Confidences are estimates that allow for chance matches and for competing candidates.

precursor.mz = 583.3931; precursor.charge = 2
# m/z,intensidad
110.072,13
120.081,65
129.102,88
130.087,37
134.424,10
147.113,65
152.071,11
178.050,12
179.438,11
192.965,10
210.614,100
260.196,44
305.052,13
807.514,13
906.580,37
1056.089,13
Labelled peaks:
147.113,y1 +K
260.196,y2 +L
807.514,b7
906.580,b8 +V
129.102,y1-H2O
130.087,y1-NH3
Proposed peptides:
#1 VKRPVQVVLK | good, 90%
Molecular formula: C54H100N16O12; Calculated mass: 1164.7707 Da; Error: +0.8 ppm; Backbone bonds with an ion: 3 of 9; Source protein: Surfactin synthase subunit 3 (srfAC, Q08787); Measured neutral mass: 1164.772 Da

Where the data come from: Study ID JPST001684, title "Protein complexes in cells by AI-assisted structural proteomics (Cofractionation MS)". Sample source (organism): Bacillus subtilis subsp. subtilis str. 168. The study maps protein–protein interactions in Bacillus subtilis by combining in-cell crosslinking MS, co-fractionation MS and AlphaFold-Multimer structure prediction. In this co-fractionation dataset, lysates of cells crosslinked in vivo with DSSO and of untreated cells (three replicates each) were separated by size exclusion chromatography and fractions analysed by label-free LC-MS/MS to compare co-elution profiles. Recorded for this sample: strain: 168. Digested with trypsin. Mass spectrometer used: Q Exactive.